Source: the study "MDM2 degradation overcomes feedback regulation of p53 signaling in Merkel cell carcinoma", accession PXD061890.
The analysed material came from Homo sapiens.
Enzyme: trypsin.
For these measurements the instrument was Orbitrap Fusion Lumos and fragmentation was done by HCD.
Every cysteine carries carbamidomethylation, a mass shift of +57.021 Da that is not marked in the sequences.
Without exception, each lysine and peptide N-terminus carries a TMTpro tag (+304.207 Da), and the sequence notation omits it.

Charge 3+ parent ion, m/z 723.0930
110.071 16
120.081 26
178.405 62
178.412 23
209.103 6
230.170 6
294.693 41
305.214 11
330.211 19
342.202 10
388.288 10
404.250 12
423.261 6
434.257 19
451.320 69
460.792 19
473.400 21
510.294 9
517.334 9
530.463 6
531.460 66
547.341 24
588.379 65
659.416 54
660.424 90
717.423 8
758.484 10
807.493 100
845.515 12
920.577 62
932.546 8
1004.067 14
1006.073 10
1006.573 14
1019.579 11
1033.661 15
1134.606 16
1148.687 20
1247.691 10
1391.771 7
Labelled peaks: [(451.320, "y1"), (588.379, "y2"), (294.693, "y2 2+"), (659.416, "y3"), (330.211, "y3 2+"), (758.484, "y4"), (845.515, "y5"), (423.261, "y5 2+"), (932.546, "y6"), (1019.579, "y7"), (510.294, "y7 2+"), (1134.606, "y8"), (1247.691, "y9"), (434.257, "b1"), (547.341, "b2"), (660.424, "b3"), (807.493, "b4"), (920.577, "b5"), (1033.661, "b6"), (1148.687, "b7"), (1391.771, "b10-H2O"), (209.103, "internal-AH"), (342.202, "internal-LLD"), (110.071, "immonium H"), (120.081, "immonium F"), (305.214, "tag ion")]
Putative IDs:
1. ELLFLLDSSSVAHK | 99%
Chemical formula: C87[13C]14H165N19[15N]4O28; Theoretical neutral mass: 2166.2546 Da; Backbone bonds with an ion: 13 of 13; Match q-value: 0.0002; Source protein: von Willebrand factor A domain-containing protein 5B2 (VWA5B2, Q8N398); Location: 354-367